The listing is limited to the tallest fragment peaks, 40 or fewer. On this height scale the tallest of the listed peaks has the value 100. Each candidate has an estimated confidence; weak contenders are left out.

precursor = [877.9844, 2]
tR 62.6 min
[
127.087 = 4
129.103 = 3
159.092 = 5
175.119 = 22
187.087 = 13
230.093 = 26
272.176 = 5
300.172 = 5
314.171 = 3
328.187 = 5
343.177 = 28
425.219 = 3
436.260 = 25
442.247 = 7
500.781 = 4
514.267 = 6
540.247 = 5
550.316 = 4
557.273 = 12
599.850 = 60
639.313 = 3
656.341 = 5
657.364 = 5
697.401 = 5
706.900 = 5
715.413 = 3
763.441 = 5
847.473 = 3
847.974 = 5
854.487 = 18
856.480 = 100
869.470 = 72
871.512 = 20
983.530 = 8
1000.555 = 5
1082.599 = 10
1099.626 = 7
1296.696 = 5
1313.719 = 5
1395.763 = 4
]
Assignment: (carb)-WLVDVVEPSGSVLRR
Conf.: 65%
Observed mass: 1753.954 Da
Peak labels:
m/z 159.092: imm W
m/z 175.119: y_1
m/z 230.093: b_1
m/z 314.171: VDV internal
m/z 328.187: LVD internal
m/z 343.177: b_2
m/z 436.260: y_8^2
m/z 442.247: b_3
m/z 500.781: y_9^2
m/z 550.316: y_10^2
m/z 557.273: b_4
m/z 599.850: y_11^2
m/z 656.341: b_5
m/z 657.364: y_12^2
m/z 706.900: y_13^2
m/z 763.441: y_14^2
m/z 854.487: y_8-NH3
m/z 869.470: p-NH3^2
m/z 871.512: y_8
m/z 983.530: y_9-NH3
m/z 1000.555: y_9
m/z 1082.599: y_10-NH3
m/z 1099.626: y_10
m/z 1296.696: y_12-NH3
m/z 1313.719: y_12
m/z 1395.763: y_13-NH3

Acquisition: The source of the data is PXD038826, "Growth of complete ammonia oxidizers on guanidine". The analysed material came from Candidatus Nitrospira inopinata. The digesting enzyme was trypsin. Data were collected with HCD fragmentation on Q Exactive HF.